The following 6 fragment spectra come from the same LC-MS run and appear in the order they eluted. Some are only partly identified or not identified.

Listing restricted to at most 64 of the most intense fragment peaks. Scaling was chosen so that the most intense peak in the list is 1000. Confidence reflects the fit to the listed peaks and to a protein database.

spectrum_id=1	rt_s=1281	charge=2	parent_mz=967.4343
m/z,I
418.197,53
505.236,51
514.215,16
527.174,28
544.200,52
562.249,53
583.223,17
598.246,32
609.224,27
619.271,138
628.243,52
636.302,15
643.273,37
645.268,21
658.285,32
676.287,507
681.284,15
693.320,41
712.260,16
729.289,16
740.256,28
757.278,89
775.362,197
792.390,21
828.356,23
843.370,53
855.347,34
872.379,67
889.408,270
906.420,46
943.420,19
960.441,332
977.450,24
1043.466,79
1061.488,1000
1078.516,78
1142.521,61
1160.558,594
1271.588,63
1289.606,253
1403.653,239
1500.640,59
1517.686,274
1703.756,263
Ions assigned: nothing assigned
Candidate: unknown
Measured neutral mass: 1932.854 Da

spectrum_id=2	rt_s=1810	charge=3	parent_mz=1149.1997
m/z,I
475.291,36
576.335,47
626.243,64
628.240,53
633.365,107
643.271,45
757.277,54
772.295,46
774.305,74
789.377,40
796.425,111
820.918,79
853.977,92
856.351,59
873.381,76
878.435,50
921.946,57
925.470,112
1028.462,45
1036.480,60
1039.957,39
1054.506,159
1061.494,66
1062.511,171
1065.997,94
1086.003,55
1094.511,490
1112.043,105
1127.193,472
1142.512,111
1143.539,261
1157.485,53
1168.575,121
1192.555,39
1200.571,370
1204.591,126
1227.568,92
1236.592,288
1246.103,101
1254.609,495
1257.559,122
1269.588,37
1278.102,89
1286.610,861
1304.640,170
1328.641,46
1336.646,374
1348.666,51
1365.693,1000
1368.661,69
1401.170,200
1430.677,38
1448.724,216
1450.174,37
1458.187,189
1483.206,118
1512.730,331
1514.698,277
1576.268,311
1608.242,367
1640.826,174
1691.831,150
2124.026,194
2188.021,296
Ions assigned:
mz,ion
475.291,y_4
576.335,y_5
628.240,b_6-NH3
633.365,y_6
757.277,b_7-NH3
774.305,b_7
796.425,y_7
820.918,y_14^2
856.351,b_8-NH3
873.381,b_8
878.435,y_15^2
921.946,y_16^2
925.470,y_8
1054.506,y_9
1062.511,y_21-CH4SO^2
1065.997,y_20^2
1086.003,y_21-NH3^2
1094.511,y_21^2
1143.539,prec-NH3^3
1192.555,y_23-NH3^2
1204.591,y_24-CH4SO^2
1227.568,y_24-H2O^2
1236.592,y_24^2
1278.102,y_25-H2O^2
1304.640,y_26-CH4SO^2
1336.646,y_26^2
1348.666,y_12-NH3
1365.693,y_12
1401.170,y_27^2
1448.724,y_13-CH4SO
1458.187,y_28^2
1512.730,y_13
1608.242,y_31^2
1640.826,y_14
2124.026,y_21-CH4SO
2188.021,y_21
Candidate: MVGENNEVTANVGGGSSSN(+0.98)KM(+15.99)PTLEEYGTNLTK
Estimated probability: 99%
Formula: C141H229N39O57S2 | Measured neutral mass: 3444.577 Da

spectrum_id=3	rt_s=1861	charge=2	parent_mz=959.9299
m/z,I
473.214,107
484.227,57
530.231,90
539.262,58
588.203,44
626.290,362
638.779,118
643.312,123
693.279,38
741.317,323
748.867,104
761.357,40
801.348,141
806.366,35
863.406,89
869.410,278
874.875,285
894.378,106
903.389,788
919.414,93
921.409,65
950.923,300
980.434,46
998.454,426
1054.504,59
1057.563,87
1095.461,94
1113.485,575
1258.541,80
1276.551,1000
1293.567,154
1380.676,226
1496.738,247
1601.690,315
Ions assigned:
mz,ion
539.262,y_4
626.290,y_5
638.779,y_10^2
643.312,b_6
741.317,y_6
801.348,y_13^2
806.366,b_7
869.410,y_7
874.875,y_14^2
894.378,y_15-H2O^2
903.389,y_15^2
921.409,b_8
950.923,prec-H2O^2
980.434,y_8-H2O
998.454,y_8
1095.461,y_9-H2O
1113.485,y_9
1258.541,y_10-H2O
1276.551,y_10
1293.567,b_11
1601.690,y_13
Candidate: IGFD(-18.01)LDYDEKDSSYNR
Estimated probability: 45%
Lower-ranked matches: IGFDLD(-18.01)YDEKDSSYNR (confidence 45%)
These differ only in where the modification sits.
Measured neutral mass: 1917.845 Da

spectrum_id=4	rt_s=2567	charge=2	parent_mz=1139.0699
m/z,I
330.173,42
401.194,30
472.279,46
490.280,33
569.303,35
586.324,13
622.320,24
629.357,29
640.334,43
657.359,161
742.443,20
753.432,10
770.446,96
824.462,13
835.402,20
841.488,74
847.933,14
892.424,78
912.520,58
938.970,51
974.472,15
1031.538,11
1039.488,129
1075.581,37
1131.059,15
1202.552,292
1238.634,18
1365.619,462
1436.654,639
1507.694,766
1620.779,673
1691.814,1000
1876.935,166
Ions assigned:
mz,ion
490.280,y_4
586.324,b_5
640.334,b_6-NH3
657.359,b_6
770.446,b_7
824.462,b_8-NH3
835.402,y_7
841.488,b_8
892.424,y_8
912.520,b_9
938.970,y_16^2
1039.488,y_9
1075.581,b_10
1202.552,y_10
1238.634,b_11
1365.619,y_11
1436.654,y_12
1507.694,y_13
1620.779,y_14
1691.814,y_15
1876.935,y_16
Candidate: SELAK(+57.02)ALAAYYFGSEEAMIR
Estimated probability: 75%
Measured neutral mass: 2276.125 Da

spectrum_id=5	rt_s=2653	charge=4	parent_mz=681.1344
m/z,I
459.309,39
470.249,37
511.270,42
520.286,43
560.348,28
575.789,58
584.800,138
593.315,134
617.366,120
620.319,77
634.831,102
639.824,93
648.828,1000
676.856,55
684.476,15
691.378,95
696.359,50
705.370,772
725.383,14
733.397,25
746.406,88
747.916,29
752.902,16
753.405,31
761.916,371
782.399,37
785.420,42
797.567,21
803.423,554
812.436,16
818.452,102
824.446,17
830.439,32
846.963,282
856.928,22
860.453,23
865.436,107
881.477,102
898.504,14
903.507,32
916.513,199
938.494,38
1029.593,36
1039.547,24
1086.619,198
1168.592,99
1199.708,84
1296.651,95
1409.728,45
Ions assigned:
mz,ion
511.270,b_9-H2O^2
560.348,y_6
575.789,b_10-H2O^2
584.800,b_10^2
617.366,y_7
639.824,b_11-H2O^2
648.828,b_11^2
696.359,b_12-H2O^2
705.370,b_12^2
746.406,y_8
752.902,b_13-H2O^2
753.405,b_13-NH3^2
761.916,b_13^2
782.399,b_6
785.420,y_9-H2O
803.423,y_9
818.452,b_14^2
846.963,b_15^2
881.477,b_7
898.504,y_10-H2O
903.507,b_16^2
916.513,y_10
938.494,b_8
1029.593,y_11
1039.547,b_9
1086.619,y_12
1168.592,b_10
1199.708,y_13
1296.651,b_11
1409.728,b_12
Candidate: RLGH(+57.02)NFVGTEQILLGLIGEGTGIAAK
Estimated probability: 50%
Lower-ranked matches: (+57.02)-RLGHNFVGTEQILLGLIGEGTGIAAK (confidence 5%)
These differ only in where the modification sits.
Measured neutral mass: 2720.508 Da

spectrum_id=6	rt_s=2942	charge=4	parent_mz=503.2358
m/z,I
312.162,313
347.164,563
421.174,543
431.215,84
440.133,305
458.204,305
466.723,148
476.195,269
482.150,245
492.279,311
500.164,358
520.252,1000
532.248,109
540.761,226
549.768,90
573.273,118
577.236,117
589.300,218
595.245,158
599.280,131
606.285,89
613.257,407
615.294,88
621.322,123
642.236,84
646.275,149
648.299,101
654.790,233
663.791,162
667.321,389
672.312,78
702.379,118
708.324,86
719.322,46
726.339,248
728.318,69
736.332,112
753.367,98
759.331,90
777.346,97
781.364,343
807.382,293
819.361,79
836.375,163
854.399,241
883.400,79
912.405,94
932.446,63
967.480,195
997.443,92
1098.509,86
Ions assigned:
mz,ion
347.164,y_3
482.150,y_4-H2O
500.164,y_4
520.252,b_5
540.761,y_9-H2O^2
549.768,y_9^2
595.245,y_5-H2O
606.285,y_10-H2O^2
613.257,y_5
615.294,y_10^2
663.791,y_11-NH3^2
667.321,b_6
672.312,y_11^2
708.324,y_6-H2O
726.339,y_6
753.367,a_7
781.364,b_7
836.375,y_7-H2O
854.399,y_7
912.405,b_8
967.480,y_8
1098.509,y_9
Candidate: AHPDVFNMMLQILEDGR with an aluminium ion in place of three protons (+23.958 Da); the site is not settled
Estimated probability: 90%
Measured neutral mass: 2008.914 Da

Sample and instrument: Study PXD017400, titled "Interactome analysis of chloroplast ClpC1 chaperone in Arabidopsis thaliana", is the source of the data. Organism of origin: Arabidopsis thaliana. Experimental condition: material: rosette leaf, StrepTactin affinity eluate. The proteins underwent trypsin digestion. MS used: Q Exactive.